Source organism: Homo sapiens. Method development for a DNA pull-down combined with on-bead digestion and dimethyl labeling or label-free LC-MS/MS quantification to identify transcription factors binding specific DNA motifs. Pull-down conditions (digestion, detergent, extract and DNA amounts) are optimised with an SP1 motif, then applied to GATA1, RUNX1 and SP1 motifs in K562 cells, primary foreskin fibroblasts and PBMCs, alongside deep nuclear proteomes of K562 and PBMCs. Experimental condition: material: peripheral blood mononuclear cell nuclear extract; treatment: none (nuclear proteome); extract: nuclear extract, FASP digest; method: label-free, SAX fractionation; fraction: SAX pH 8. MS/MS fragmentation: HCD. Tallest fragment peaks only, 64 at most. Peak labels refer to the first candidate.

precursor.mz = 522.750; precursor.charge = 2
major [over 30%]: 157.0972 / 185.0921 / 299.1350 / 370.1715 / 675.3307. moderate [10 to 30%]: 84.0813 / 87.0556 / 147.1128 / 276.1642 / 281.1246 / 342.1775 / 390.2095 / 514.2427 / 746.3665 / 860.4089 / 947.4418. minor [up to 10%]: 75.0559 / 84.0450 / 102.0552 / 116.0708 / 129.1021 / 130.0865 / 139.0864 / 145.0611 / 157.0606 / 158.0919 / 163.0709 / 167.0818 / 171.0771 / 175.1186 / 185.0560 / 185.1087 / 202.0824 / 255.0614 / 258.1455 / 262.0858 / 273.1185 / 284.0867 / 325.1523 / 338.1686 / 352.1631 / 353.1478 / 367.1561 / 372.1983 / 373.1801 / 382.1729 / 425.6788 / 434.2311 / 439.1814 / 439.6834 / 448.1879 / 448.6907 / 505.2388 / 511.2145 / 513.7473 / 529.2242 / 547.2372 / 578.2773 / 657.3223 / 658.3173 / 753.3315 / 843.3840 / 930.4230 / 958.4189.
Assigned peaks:
84.0450,immonium E-H2O
84.0813,immonium K-NH3
87.0556,immonium N
102.0552,immonium E
129.1021,y1-H2O
130.0865,y1-NH3
145.0611,int. GS
147.1128,y1
157.0972,a2
167.0818,b2-H2O
185.0921,b2
202.0824,int. SN
258.1455,y2-H2O
273.1185,int. SNA
281.1246,b3-H2O
299.1350,b3
338.1686,y7^2+
342.1775,a4
352.1631,b4-H2O
353.1478,b4-NH3
370.1715,b4
513.7473,precursor-H2O^2+
514.2427,precursor-NH3^2+
529.2242,int. PGSGTE
578.2773,y6
657.3223,y7-H2O
675.3307,y7
746.3665,y8
843.3840,y9-NH3
860.4089,y9
930.4230,y10-NH3
947.4418,y10
Top hit: PSNAPGSGTEK
Estimated probability: 99%
Calculated monoisotopic mass: 1043.4884 Da
Organism: Homo sapiens
Residues whose order the peaks leave open: G6-E10